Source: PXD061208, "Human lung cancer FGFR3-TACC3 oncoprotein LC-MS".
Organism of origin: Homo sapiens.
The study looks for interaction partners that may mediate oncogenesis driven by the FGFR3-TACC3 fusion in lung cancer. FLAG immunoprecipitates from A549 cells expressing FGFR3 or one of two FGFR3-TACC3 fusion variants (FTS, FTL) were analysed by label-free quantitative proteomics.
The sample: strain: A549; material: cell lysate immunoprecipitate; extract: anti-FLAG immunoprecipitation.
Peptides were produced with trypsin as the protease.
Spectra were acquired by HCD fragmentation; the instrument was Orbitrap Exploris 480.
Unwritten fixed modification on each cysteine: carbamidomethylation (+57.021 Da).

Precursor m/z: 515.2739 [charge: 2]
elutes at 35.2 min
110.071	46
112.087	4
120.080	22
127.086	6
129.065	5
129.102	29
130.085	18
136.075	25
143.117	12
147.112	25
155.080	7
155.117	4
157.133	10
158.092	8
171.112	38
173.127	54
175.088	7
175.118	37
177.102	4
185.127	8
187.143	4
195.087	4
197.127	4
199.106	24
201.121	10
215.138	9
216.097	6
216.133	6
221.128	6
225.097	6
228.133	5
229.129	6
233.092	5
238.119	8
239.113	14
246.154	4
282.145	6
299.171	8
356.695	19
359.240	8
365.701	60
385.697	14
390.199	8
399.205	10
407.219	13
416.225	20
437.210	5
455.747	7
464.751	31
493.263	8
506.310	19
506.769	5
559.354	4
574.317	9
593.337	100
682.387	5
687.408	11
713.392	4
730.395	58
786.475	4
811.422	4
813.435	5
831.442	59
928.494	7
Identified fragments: [(175.12, "y(1)"), (246.15, "y(2)"), (359.24, "y(3)"), (506.31, "y(4)"), (593.34, "y(5)"), (730.40, "y(6)"), (365.70, "y(6)^2"), (831.44, "y(7)"), (416.23, "y(7)^2"), (928.49, "y(8)"), (464.75, "y(8)^2"), (199.11, "b(2)"), (437.21, "b(4)"), (158.09, "y(1)-NH3"), (229.13, "y(2)-NH3"), (356.70, "y(6)-H2O^2"), (813.44, "y(7)-H2O"), (407.22, "y(7)-H2O^2"), (455.75, "y(8)-H2O^2"), (282.15, "b(3)-H2O"), (171.11, "a(2)"), (157.13, "internal LA-CO"), (185.13, "internal LA"), (225.10, "internal HS"), (239.11, "internal TH"), (110.07, "H immonium"), (112.09, "R-NH3 immonium"), (120.08, "F immonium")]
Possible peptides:
  TPTHSFLAR: almost certain, 99%
Modified residues: none | Theoretical neutral mass: 1028.5403 Da | Explained intensity: 64% | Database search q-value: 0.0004 | From protein: Ensconsin (MAP7, Q14244) | Neutral mass: 1028.533 Da | Specificity: one end was not made by the enzyme